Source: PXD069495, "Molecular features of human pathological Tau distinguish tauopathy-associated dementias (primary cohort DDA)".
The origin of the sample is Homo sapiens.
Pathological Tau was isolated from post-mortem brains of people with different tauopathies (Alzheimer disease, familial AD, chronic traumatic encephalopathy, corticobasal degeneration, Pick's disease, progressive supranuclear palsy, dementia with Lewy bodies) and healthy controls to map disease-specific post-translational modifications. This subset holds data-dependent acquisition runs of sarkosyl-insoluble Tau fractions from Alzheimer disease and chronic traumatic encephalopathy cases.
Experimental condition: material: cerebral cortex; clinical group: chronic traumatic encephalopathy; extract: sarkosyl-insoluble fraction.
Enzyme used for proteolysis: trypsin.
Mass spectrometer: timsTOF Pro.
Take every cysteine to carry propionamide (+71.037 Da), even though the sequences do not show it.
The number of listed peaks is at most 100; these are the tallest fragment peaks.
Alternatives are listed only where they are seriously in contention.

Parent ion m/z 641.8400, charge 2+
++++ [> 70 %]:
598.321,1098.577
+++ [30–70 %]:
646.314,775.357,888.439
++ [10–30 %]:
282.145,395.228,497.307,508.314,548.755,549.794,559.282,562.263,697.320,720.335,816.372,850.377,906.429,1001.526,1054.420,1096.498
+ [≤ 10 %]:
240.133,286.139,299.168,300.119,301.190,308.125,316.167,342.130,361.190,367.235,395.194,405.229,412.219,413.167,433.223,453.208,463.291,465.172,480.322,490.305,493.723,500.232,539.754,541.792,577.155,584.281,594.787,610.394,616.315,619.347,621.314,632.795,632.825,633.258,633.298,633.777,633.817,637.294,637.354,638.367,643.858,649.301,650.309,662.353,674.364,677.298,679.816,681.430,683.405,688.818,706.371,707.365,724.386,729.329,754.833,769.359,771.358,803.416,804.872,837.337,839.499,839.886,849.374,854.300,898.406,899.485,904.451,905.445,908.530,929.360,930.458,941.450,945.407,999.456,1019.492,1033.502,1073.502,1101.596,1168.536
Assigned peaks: b_3 at 282.145, internal SPD at 300.119, a_4 at 367.235, b_4 at 395.228, b_5-H2O at 490.305, b_5 at 508.314, y_10^2 at 549.794, y_5 at 559.282, y_11^2 at 598.321, b_6-H2O at 619.347, parent-H2O^2 at 632.825, b_6 at 637.354, y_6 at 646.314, b_7-H2O at 706.371, b_7 at 724.386, y_7 at 775.357, y_8 at 888.439, y_9 at 1001.526, y_10 at 1098.577
Top candidate: SPPLLESPDATR - very strong, 99%
Mods: none
Molecular formula: C55H91N15O20
Share of listed intensity explained: 50%
Bond coverage: 7 of 11
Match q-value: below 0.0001
From protein: Sorting nexin-17 (SNX17, Q15036)
Location: 415-426
Observed mass: 1281.665 Da